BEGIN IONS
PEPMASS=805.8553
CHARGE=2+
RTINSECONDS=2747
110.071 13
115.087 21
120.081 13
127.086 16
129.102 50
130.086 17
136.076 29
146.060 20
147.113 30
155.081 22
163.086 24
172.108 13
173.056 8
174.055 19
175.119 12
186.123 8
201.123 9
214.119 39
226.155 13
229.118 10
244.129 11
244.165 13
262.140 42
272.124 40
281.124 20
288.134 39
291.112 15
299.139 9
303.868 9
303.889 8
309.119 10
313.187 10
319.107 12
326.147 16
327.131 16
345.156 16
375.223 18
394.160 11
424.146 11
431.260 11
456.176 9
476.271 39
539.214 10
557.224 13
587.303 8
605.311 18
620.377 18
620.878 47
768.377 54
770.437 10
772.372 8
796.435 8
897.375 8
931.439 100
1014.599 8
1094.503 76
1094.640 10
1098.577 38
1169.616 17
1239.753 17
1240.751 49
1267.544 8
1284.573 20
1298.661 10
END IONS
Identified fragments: y1 +K 147.113; y2 +D 262.140; y3 +I 375.223; y4 +T 476.271; y5 +E 605.311; y6 +Y 768.377; y7 +Y 931.439; y8 +Y 1094.503; y9 +W[Trp->Kynurenin] 1284.573; b2 +GD 173.056; b4 +GP 327.131; y1-H2O 129.102; y1-NH3 130.086; y2-H2O 244.129; y5-H2O 587.303; y9-NH3 1267.544; b4-H2O 309.119; internal GPW[Trp->Kynurenin] 345.156; internal YET 394.160; internal YYE 456.176; internal YYET 557.224; imm Y 136.076
Sequence: GDGPW[Trp->Kynurenin]YYYETIDK (confidence 0.90)
Mods: oxidation to kynurenine on W5
Theoretical neutral mass: 1609.6937 Da
Backbone bonds with an ion: 10 of 12
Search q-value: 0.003

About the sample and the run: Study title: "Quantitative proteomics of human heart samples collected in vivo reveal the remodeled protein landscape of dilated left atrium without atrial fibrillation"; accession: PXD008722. Sample source (organism): Homo sapiens. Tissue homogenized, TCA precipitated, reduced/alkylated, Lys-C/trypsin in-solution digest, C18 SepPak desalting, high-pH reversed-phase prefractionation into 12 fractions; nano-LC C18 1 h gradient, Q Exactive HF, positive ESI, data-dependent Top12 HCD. The sample: material: right atrium biopsy; clinical group: mitral valve regurgitation; fraction: 8. Proteolytic enzyme: trypsin. Fragmentation mode: HCD.